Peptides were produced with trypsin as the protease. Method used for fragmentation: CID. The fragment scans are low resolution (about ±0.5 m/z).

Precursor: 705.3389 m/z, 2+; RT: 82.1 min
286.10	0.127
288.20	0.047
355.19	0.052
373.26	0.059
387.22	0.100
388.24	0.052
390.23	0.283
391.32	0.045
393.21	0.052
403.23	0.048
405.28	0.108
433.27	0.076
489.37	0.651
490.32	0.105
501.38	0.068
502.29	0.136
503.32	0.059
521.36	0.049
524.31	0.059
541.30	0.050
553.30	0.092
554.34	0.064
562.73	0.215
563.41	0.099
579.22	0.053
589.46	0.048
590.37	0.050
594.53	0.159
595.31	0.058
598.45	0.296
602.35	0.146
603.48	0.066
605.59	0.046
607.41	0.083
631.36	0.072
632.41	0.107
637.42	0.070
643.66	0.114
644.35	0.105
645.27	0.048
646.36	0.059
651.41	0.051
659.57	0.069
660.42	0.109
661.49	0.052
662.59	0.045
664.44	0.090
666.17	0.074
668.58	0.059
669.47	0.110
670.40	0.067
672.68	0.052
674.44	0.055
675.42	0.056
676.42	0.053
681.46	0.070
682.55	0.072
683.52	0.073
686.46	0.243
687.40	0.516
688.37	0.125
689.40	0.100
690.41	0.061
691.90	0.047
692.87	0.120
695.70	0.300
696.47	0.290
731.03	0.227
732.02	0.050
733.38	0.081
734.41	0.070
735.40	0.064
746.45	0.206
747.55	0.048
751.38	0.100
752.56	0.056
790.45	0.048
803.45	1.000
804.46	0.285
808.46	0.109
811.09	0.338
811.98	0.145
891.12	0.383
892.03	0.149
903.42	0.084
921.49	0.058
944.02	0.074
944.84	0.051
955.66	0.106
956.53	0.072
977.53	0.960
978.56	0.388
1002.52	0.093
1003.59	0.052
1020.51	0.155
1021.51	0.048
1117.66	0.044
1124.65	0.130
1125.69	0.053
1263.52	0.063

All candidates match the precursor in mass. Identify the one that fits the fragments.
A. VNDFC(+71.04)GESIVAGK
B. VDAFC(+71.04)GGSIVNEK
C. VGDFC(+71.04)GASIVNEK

B (VDAFC(+71.04)GGSIVNEK).

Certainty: strong, 90%
Peak labels: {"y8": 803.45, "y9": 977.53, "y4 or y9^2": 489.37, "y9 M+1": 978.56, "y11^2": 598.45, "y8 M+1": 804.46, "y3": 390.23, "y10^2": 562.73, "y7": 746.45, "b10": 1020.51, "y5": 602.35, "y10": 1124.65, "b3": 286.10, "b8": 808.46, "a4": 405.28, "y6": 689.40, "b10-H2O": 1002.52, "b6": 664.44, "b9-H2O": 903.42, "b5": 607.41, "b4": 433.27, "y5 M+1": 603.48, "b12": 1263.52, "b6-H2O": 646.36, "y3-NH3": 373.26, "b9": 921.49, "a5": 579.22, "y10 M+1": 1125.69, "b10-H2O M+1": 1003.59, "b10 M+1": 1021.51, "y7 M+1": 747.55, "y3 M+1": 391.32}